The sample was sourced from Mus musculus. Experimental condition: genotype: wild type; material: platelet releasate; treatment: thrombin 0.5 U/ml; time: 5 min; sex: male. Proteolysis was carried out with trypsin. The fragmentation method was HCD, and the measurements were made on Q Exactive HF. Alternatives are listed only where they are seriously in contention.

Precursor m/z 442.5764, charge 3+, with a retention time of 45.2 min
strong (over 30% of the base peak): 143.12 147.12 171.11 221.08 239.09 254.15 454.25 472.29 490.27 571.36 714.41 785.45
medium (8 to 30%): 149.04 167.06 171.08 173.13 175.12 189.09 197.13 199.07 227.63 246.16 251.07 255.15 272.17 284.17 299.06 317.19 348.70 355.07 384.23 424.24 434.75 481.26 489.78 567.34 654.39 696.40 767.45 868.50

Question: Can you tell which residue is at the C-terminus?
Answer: R, arginine.

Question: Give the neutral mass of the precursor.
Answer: 1324.707 Da, the result of (m/z minus 1.00728) times 3.

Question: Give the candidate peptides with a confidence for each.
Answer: ESLQTSLLHAAR 0.99

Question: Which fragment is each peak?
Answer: 490.27 is y9-17^2 | 454.25 is y4 | 567.34 is y5 | 434.75 is y8^2 | 317.19 is y3 | 227.63 is y4^2 | 175.12 is y1 | 489.78 is y9-18^2 | 767.45 is y7 | 384.23 is y7^2 | 189.09 is a2 | 246.16 is y2 | 868.50 is y8 | 199.07 is b2-18